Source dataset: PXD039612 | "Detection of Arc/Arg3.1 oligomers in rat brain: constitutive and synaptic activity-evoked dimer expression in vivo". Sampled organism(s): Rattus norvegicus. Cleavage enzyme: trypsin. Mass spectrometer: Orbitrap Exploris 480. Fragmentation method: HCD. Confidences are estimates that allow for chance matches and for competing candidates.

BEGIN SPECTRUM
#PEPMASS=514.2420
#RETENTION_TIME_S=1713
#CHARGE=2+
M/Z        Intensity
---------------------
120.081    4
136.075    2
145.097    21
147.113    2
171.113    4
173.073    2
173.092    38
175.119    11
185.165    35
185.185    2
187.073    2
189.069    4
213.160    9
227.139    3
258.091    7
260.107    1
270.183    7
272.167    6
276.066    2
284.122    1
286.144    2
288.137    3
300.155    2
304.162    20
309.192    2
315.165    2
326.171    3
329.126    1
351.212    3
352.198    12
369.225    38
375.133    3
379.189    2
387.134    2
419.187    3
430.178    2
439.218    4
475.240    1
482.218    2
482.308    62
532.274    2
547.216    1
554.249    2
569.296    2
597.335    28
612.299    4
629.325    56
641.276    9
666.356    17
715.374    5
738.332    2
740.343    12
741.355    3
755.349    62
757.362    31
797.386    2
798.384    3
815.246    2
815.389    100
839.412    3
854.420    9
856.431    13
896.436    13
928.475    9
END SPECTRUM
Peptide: MGVVSDYEK
Certainty: 90%
Other contenders: none close
Modifications: none
Explained intensity: 8%
Backbone bonds with an ion: 7 of 8
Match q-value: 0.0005
Protein match: Ubiquitin-like modifier-activating enzyme 5 (Uba5, Q5M7A4)
Location: 60-68
Protein's organism: Rattus norvegicus
Observed mass: 1026.469 Da
What each peak is: y1 = 147.113 | y3 = 439.218 | y4 = 554.249 | y5 = 641.276 | y6 = 740.343 | y7 = 839.412 | y8 = 896.436 | b2 = 189.069 | b3 = 288.137 | Imm-Y = 136.075
Likely co-fragmented peptide: TAVC(+57.02)DIPPR (2+, m/z 514.76): b2 = 173.092 | y1 = 175.119 | y3 = 369.225 | y4 = 482.308 | b5 = 547.216 | y5 = 597.335 | y6 = 757.362 | y7 = 856.431